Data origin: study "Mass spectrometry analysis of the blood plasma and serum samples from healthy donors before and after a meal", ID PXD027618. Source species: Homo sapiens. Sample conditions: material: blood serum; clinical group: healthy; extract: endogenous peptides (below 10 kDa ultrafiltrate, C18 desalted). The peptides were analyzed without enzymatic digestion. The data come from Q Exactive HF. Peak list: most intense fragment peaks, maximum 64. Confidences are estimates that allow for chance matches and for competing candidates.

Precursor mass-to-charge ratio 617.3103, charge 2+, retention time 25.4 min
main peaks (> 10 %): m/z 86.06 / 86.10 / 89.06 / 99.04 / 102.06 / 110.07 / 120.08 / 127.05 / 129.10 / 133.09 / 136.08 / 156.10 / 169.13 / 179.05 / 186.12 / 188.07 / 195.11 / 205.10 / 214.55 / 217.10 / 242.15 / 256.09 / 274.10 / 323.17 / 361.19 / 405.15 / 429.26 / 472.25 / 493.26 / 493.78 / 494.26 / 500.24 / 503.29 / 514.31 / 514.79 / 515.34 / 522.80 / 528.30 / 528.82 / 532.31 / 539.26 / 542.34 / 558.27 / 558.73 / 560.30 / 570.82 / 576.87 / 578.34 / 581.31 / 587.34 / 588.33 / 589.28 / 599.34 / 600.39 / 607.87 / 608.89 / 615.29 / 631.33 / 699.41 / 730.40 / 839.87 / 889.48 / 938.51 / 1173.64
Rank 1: GSEMVVAGKLQD, probability 0.99
Modified residues: none
Elemental formula: C51H88N14O19S
Error: -0.8 ppm
Bond coverage: 6 of 11
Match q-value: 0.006
Protein match: Inter-alpha-trypsin inhibitor heavy chain H4 (ITIH4, Q14624)
Position in protein: 488-499
Species: Homo sapiens
Neutral mass: 1232.606 Da
Stretches of unproven order: G1-E3, K9-D12
Fragment matches:
* 86.10 = imm L/I
* 274.10 = b(3)
* 730.40 = y(7)
* 560.30 = y(5)
* 472.25 = y(9)-NH3++
* 631.33 = y(6)
* 256.09 = b(3)-H2O
* 405.15 = b(4)
* 503.29 = y(4)
* 127.05 = b(2)-H2O
* 102.06 = imm E